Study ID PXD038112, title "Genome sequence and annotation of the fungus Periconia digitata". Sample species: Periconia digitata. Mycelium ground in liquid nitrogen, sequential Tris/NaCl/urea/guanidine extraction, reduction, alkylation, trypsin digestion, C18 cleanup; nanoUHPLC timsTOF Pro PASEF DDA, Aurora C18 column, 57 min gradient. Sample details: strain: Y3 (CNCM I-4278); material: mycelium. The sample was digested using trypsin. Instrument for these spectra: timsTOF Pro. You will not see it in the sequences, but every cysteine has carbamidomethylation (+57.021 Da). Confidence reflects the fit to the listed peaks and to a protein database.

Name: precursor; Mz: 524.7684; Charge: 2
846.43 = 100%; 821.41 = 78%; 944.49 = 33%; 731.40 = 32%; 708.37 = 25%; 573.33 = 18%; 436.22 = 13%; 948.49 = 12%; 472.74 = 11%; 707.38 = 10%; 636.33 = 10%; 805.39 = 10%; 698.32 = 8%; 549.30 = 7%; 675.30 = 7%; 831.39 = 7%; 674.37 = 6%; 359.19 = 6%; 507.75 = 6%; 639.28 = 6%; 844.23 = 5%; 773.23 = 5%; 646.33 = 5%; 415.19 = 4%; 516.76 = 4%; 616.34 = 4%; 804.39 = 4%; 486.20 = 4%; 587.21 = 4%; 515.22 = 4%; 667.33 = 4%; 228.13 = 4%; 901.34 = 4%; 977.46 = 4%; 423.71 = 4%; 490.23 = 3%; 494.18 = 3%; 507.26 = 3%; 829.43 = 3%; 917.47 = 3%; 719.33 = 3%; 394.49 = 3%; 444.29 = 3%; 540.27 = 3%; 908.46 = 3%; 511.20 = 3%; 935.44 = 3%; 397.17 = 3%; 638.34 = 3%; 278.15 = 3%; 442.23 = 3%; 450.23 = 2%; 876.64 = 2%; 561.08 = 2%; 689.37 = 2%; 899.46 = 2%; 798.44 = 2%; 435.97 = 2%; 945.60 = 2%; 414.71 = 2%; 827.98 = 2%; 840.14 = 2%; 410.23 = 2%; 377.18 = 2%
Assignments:
y2	278.15
y4	436.22
y5	549.30
y6	636.33
y7	707.38
y8	821.41
b2	228.13
y7-H2O	689.37
y8-NH3	804.39
y9-NH3	917.47
int(SIGT)	359.19
Plausible peptides: {"NLNASIGTMK": "99%"}
Chemical formula: C43H77N13O15S | Monoisotopic mass: 1047.5383 Da | Intensity explained: 26% | Cleavages seen: 6 of 9 | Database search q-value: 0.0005 | From protein: Actin cytoskeleton-regulatory complex protein PAN1 (PDIGIT_LOCUS14831, A0A9W4XWY8) | Location: 513-522 | Taxon: Periconia digitata | Observed mass: 1047.522 Da | Stretches of unproven order: N1-L2, G7-T8, M9-K10